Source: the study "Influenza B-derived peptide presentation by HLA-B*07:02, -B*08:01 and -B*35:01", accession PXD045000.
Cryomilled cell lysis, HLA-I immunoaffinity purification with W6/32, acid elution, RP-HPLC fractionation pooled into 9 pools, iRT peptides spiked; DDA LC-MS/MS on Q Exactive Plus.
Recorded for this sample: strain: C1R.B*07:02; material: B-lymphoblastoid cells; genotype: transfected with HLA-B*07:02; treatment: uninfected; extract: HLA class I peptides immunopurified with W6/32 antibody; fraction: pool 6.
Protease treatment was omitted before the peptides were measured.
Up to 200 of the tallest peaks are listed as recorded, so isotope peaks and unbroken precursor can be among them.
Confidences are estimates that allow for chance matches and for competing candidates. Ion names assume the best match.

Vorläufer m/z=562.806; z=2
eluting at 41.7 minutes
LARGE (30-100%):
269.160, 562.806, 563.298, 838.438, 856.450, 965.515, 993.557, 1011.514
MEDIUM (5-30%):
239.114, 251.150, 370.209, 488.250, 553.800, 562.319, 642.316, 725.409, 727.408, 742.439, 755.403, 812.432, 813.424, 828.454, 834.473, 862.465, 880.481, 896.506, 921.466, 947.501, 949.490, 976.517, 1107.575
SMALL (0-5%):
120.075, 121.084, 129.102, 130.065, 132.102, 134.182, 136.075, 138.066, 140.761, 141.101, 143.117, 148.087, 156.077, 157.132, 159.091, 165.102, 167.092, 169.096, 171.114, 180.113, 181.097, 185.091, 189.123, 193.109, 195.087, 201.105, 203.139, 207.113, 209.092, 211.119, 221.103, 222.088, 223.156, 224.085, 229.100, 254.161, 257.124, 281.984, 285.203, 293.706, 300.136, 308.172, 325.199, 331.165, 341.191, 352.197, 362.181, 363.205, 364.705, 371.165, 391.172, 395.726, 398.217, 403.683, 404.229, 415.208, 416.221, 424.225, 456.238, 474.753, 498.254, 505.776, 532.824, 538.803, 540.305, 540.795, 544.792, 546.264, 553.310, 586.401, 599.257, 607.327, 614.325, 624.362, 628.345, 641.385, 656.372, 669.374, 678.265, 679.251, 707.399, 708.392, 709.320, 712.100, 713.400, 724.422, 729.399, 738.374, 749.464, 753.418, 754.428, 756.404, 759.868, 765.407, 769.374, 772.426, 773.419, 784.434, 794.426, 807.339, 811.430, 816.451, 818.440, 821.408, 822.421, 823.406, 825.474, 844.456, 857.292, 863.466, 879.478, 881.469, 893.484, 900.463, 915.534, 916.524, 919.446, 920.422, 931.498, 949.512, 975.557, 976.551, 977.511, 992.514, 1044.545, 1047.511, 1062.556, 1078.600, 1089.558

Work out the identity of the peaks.
132.10 y1
269.16 y2
370.21 y3
669.37 y5
825.47 y6
896.51 y7
993.56 y8
229.10 b2
300.14 b3
456.24 b4
642.32 b5
755.40 b6
856.45 b7
251.15 y2-18
352.20 y3-18
404.23 y6-18^2+
879.48 y7-17
975.56 y8-18
738.37 b6-17
838.44 b7-18
488.25 b8-18^2+
201.11 a2
614.33 a5
727.41 a6
828.45 a7
553.80 precursor-18^2+
562.81 precursor^2+
141.10 internal-PA-28
169.10 internal-PA
211.12 internal-TH-28
221.10 internal-TH-18
239.11 internal-TH
325.20 internal-PAR
624.36 internal-PARWL
725.41 internal-PARWLT
159.09 Imm-W
756.40 b6 13C

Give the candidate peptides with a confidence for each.
  MPARWLTHL (confident)

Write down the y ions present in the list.
y1, y2, y3, y5, y6, y7 and y8.